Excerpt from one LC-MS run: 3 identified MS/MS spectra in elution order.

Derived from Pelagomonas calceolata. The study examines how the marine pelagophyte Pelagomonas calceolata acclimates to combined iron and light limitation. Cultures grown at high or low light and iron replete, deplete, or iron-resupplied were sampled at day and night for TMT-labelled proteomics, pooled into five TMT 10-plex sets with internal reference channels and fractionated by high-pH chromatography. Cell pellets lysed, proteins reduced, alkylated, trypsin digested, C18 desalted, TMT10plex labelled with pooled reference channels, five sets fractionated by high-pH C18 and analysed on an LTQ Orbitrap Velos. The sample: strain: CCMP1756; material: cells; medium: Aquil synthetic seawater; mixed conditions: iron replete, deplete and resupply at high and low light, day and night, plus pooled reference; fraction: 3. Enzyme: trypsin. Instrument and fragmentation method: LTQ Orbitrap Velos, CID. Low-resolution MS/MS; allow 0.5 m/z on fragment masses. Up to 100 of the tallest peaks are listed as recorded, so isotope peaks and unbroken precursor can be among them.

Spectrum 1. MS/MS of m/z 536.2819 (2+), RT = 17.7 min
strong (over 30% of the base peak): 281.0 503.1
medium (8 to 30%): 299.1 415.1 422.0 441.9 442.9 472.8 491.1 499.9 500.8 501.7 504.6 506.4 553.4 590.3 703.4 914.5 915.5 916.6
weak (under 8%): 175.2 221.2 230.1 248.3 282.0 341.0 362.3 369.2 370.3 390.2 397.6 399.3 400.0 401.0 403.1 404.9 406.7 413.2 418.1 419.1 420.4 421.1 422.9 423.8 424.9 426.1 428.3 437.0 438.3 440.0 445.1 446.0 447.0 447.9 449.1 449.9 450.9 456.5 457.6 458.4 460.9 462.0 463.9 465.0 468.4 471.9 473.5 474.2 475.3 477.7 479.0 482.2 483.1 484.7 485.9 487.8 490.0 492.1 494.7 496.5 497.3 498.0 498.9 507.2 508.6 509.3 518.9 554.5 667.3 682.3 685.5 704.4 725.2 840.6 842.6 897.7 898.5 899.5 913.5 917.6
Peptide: (+229.16)-C(+57.02)EALHGR
ID confidence: highly likely, 90%
Alternatives: none
Assigned peaks:
491.1: a2
703.4: b4
553.4: y5
590.3: b3
390.2: b1
704.4: b4 13C
554.5: y5 13C
175.2: y1
369.2: y3
362.3: a1

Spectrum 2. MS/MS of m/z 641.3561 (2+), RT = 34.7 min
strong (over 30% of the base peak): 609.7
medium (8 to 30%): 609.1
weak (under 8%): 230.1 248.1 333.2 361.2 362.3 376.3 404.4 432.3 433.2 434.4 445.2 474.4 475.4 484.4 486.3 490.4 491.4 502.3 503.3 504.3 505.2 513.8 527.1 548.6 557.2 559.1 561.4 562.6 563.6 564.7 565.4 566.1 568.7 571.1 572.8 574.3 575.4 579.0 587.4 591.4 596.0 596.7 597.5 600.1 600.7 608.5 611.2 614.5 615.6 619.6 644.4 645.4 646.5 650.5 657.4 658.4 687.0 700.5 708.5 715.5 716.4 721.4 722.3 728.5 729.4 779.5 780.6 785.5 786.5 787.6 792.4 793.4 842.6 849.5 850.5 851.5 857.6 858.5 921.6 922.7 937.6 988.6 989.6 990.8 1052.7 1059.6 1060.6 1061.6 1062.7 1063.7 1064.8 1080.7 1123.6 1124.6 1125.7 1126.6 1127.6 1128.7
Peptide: (+229.16)-MAAAM(+15.99)AGGK(+229.16)
ID confidence: highly likely, 90%
Alternatives: none
Assigned peaks:
503.3: b3
561.4: y4
432.3: b2
490.4: y3
574.3: b4
575.4: b4 13C
504.3: b3 13C
491.4: y3 13C

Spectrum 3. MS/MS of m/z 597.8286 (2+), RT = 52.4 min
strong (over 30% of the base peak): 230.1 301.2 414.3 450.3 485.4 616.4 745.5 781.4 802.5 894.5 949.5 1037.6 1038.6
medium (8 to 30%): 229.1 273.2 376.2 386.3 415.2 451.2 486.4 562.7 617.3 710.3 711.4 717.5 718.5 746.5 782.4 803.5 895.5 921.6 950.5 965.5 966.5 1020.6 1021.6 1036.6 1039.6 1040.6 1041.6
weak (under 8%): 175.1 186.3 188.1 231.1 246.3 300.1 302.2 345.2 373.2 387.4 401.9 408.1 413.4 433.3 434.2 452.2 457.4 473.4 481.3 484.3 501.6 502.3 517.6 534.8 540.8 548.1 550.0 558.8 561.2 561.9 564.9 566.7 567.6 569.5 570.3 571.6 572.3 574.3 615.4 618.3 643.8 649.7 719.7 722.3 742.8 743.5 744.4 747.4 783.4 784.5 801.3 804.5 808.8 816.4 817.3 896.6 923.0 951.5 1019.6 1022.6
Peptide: (+229.16)-ALAMEGFAR
ID confidence: almost certain, 99%
Alternatives: none
Assigned peaks:
450.3: y4
745.5: b5
802.5: b6
485.4: b3
616.4: b4
894.5: y8
781.4: y7
301.2: b1
949.5: b7
414.3: b2
451.2: y4 13C
746.5: b5 13C
1020.6: b8
710.3: y6
273.2: a1
803.5: b6 13C
782.4: y7 13C
717.5: a5
950.5: b7 13C
895.5: y8 13C
486.4: b3 13C
415.2: b2 13C
376.2: y3-NH3
1021.6: b8 13C
617.3: b4 13C
229.1: y2-NH3
386.3: a2
711.4: y6 13C
175.1: y1
433.3: y4-NH3
457.4: a3
561.2: y5-H2O
246.3: y2
434.2: y4-NH3 13C